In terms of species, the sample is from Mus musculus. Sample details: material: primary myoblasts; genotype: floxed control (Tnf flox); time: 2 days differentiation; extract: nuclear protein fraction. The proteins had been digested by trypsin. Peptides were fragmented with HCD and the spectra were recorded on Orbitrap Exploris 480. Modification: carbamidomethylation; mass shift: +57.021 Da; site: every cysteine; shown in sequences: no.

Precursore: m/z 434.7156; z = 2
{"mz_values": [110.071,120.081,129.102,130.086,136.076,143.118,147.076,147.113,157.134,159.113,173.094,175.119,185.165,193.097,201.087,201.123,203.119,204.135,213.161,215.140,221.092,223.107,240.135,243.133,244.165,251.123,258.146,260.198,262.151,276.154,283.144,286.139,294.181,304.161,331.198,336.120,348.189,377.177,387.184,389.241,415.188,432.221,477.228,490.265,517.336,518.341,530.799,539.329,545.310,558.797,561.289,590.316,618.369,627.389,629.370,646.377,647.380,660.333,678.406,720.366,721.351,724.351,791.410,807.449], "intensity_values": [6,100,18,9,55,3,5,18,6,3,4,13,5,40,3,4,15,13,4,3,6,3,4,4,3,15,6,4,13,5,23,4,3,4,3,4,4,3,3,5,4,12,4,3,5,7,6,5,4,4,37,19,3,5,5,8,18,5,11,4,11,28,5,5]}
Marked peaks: imm(F) (120.08); y1-H2O (129.10); y1-NH3 (130.09); y1 (147.11); a2 (251.12); y3 (348.19); y4 (477.23); y5 (590.32); y6 (721.35)
Call: FMLESNK - very high
Modifications: none
Calculated monoisotopic mass: 867.4160 Da
Error: +0.7 ppm
Share of listed intensity explained: 30%
Backbone bonds with an ion: 5 of 6
Organism: Mus musculus
Neutral mass: 867.417 Da
Order not shown by the fragments: S5-N6
Probably co-isolated: SSLSHAMVIDSR [z=3] - y1 (175.12); y2 (262.15); y3 (377.18); y4 (490.27); y6 (720.37); y7 (791.41)